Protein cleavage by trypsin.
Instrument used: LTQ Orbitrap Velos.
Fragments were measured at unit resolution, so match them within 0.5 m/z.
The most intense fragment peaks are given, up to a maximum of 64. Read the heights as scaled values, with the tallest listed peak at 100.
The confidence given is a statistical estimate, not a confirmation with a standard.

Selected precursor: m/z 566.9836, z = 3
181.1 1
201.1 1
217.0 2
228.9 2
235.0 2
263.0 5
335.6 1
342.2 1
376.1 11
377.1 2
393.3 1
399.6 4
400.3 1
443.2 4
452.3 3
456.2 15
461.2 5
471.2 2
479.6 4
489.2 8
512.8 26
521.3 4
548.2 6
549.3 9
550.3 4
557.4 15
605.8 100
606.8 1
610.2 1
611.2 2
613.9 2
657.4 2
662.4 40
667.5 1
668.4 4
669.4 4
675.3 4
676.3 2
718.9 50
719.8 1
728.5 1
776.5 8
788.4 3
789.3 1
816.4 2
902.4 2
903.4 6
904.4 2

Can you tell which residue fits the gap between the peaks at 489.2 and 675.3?
Spacing 186.1 -> tryptophan (W), residue mass 186.1.

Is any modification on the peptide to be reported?
Yes. Present: a heavy SILAC label on R10 and a heavy SILAC label on R13.

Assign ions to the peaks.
{"399.6": "y6^2+", "456.2": "y7^2+", "512.8": "y8^2+", "605.8": "y9^2+", "662.4": "y10^2+", "718.9": "y11^2+", "479.6": "y11^3+", "776.5": "y12^2+", "263.0": "b2", "376.1": "b3", "489.2": "b4", "675.3": "b5", "788.4": "b6", "471.2": "b4-H2O", "461.2": "a4", "377.1": "b3 iso1", "676.3": "b5 iso1", "789.3": "b6 iso1"}

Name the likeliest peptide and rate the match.
FDLLWLIQDR(+6.02)PDR(+6.02)
Confidence: secure